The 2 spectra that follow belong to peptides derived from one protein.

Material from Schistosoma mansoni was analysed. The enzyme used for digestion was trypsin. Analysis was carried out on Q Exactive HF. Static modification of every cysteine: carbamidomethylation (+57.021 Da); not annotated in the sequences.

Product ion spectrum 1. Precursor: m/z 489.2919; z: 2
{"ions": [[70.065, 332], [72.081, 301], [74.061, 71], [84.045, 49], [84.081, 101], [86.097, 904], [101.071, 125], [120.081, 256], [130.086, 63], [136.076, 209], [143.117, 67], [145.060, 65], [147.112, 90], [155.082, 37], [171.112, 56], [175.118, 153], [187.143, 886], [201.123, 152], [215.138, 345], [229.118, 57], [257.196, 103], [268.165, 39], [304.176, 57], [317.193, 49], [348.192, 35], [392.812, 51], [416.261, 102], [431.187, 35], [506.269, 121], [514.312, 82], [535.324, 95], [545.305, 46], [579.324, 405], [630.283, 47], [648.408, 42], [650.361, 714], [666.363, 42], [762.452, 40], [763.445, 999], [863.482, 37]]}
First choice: TLLAYVAAR
Confidence in the match: 99%
Marked peaks: 72.081 -> immonium V, 74.061 -> a1, 86.097 -> immonium L/I, 136.076 -> immonium Y, 143.117 -> int VA-CO, 171.112 -> int VA, 175.118 -> y1, 187.143 -> a2, 215.138 -> b2, 317.193 -> y3, 348.192 -> int LAY, 416.261 -> y4, 579.324 -> y5, 650.361 -> y6, 763.445 -> y7

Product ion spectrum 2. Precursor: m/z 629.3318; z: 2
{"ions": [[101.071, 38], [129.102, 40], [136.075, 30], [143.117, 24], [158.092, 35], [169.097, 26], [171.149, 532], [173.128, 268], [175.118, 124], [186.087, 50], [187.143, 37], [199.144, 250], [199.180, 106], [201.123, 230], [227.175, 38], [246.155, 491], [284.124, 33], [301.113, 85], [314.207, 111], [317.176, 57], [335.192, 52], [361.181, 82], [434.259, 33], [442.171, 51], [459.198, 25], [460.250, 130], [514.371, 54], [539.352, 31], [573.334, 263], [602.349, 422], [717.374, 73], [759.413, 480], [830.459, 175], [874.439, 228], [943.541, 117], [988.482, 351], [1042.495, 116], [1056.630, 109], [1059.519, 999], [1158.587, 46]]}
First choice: VVANDWLVDAR
Confidence in the match: 99%
Marked peaks: 158.092 -> y1-NH3, 171.149 -> a2, 175.118 -> y1, 186.087 -> int AN, 199.144 -> b2, 246.155 -> y2, 301.113 -> int AND, 361.181 -> y3, 460.250 -> y4, 573.334 -> y5, 759.413 -> y6, 874.439 -> y7, 988.482 -> y8, 1042.495 -> y9-NH3, 1059.519 -> y9, 1158.587 -> y10
Likely co-fragmented peptide: TVLIIDPAVSTK (2+, m/z 628.88): 201.123 -> b2, 314.207 -> b3, 335.192 -> y3, 434.259 -> y4, 602.349 -> y6, 717.374 -> y7, 830.459 -> y8, 943.541 -> y9, 1056.630 -> y10

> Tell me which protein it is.
MICOS complex subunit MIC60 (A0A3Q0KGG3).

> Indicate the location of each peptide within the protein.
VVANDWLVDAR (708-718), TLLAYVAAR (729-737).

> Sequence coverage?
The peptides cover 20 of the 746 residues, i.e. 3%.